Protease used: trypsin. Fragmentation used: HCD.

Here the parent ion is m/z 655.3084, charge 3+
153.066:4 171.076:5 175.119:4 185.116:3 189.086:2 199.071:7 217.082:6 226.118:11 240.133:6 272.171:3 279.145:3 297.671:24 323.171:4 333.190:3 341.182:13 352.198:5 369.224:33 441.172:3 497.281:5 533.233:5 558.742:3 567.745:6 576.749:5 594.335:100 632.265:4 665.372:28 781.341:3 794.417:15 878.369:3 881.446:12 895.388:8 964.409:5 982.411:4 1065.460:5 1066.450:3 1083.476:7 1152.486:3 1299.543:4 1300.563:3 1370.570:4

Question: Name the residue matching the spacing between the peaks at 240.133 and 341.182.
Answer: Between the peaks lies a gap of 101.049, matching threonine (T), for which the residue mass is 101.048.

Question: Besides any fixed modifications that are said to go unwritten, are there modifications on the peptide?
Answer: Reportable modification: yes; cyclisation to pyroglutamate on the N-terminus.

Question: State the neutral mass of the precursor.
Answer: 1962.903 Da; that is (m/z − 1.00728) times 3.

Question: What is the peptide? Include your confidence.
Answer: (pyro)-QKTPGNGDGGSTSEAPQPPR (prob. 0.99)

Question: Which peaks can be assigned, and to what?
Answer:
175.119	y1
272.171	y2
369.224	y3
185.116	y3++
497.281	y4
594.335	y5
297.671	y5++
665.372	y6
333.190	y6++
794.417	y7
881.446	y8
240.133	b2
341.182	b3
781.341	b8
895.388	b10
1083.476	b12
1299.543	b14
1370.570	b15
352.198	y3-NH3
323.171	b3-H2O
878.369	b10-NH3
964.409	b11-H2O
1065.460	b12-H2O
1066.450	b12-NH3
533.233	b12-H2O++
1152.486	b13-H2O
576.749	b13-H2O++
171.076	int. ST-H2O
189.086	int. ST
199.071	int. SE-H2O
217.082	int. SE
226.118	int. PQ
441.172	int. PGNGD

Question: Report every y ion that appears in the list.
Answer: y1, y2, y3, y4, y5, y6, y7 and y8.

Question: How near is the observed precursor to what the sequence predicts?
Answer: The calculated value is m/z 655.3083, and the resulting error is +0.1 ppm.